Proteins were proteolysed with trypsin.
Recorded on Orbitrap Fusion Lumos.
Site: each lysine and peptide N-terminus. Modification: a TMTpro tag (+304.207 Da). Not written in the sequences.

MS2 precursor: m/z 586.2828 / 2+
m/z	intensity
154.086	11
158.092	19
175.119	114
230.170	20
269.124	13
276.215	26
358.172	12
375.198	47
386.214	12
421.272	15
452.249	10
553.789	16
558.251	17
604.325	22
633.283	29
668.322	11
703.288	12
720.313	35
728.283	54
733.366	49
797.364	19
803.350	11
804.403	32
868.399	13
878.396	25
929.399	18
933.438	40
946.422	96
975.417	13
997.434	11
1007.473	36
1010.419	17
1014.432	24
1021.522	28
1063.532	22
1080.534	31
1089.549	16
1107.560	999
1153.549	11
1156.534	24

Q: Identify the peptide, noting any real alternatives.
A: M[+15.9949]SEEAER [high, 99%]

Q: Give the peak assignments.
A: 175.119 [y1], 375.198 [y3], 633.283 [y5], 720.313 [y6], 452.249 [b1], 668.322 [b3], 797.364 [b4], 868.399 [b5], 997.434 [b6], 158.092 [y1-NH3], 358.172 [y3-NH3], 703.288 [y6-NH3], 604.325 [b3-CH4SO], 733.366 [b4-CH4SO], 804.403 [b5-CH4SO]

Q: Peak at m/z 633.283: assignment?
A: The identity of the m/z 633.283 peak is y5: the last 5 residues (EEAER), charge 1+.

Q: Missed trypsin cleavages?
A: Count: 0.

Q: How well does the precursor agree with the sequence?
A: The deviation from the calculated m/z of 586.2828 is -0.1 ppm.